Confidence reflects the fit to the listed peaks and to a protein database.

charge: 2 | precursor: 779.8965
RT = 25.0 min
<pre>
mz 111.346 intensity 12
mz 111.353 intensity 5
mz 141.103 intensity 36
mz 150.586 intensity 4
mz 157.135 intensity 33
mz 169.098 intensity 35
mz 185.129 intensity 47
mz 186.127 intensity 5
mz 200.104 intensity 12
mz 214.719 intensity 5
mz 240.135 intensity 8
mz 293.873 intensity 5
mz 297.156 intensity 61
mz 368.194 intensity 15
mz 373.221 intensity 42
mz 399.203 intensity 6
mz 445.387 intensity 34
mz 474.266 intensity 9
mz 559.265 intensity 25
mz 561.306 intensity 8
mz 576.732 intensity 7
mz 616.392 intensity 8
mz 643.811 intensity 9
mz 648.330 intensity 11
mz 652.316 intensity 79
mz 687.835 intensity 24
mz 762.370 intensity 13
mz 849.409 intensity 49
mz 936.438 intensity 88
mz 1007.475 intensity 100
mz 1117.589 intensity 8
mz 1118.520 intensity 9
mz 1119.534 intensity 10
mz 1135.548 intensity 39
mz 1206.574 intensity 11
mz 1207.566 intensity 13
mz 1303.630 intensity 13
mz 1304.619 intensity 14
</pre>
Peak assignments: 141.103 = int AP-CO | 157.135 = a2 | 169.098 = int AP | 185.129 = b2 | 200.104 = int AQ | 240.135 = int APA | 297.156 = int PAQ | 368.194 = int APAQ | 373.221 = y3 | 474.266 = y4 | 559.265 = y11-H2O^2 | 561.306 = y5 | 643.811 = y13-NH3^2 | 648.330 = y6 | 652.316 = y13^2 | 687.835 = y14^2 | 762.370 = y7 | 849.409 = y8 | 936.438 = y9 | 1007.475 = y10 | 1118.520 = y11-NH3 | 1119.534 = y11-NH3+i | 1135.548 = y11 | 1206.574 = y12 | 1303.630 = y13
Possible identities:
#1 ALAPAQASSNSSTPTR (0.99)
Calculated mass: 1557.7747 Da | Protein match: Golgin subfamily A member 4 (GOLGA4, Q13439) | Order taken from the database: A1-L2, P14-R16

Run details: Sample source (organism): Homo sapiens. Peptides were fragmented with HCD.